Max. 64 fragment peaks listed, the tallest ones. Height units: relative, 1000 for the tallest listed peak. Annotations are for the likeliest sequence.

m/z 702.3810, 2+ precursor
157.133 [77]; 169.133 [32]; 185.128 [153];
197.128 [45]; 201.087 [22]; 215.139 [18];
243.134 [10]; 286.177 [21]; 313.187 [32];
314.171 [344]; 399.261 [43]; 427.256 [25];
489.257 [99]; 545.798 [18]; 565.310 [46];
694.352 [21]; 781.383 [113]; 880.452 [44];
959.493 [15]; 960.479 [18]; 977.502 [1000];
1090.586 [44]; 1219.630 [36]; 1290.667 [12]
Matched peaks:
* 977.502 = y9
* 314.171 = b3
* 185.128 = b2
* 781.383 = y7
* 489.257 = y9^2
* 157.133 = a2
* 565.310 = y5
* 197.128 = internal PV
* 1090.586 = y10
* 880.452 = y8
* 399.261 = a4
* 1219.630 = y11
* 169.133 = internal PV-28
* 427.256 = b4
* 201.087 = internal AQ[Deamidated]
* 286.177 = a3
* 694.352 = y6
* 215.139 = internal Q[Deamidated]I-28
* 545.798 = y10^2
* 960.479 = y9-17
* 959.493 = y9-18
* 1290.667 = y12
* 243.134 = internal Q[Deamidated]I
Suggested sequence: IAQ[Deamidated]IPVSEGYLGR (confidence 99%)
Calculated mass: 1402.7456 Da
Intensity explained: 99%
Observed mass: 1402.747 Da
Order not shown by the fragments: G9-R13

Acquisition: The sample was obtained from Lathyrus oleraceus. Experimental condition: material: chloroplast membrane fraction; extract: sucrose gradient membrane fraction, in-gel tryptic digest. Proteins were proteolysed with trypsin. MS/MS acquired on Orbitrap Eclipse.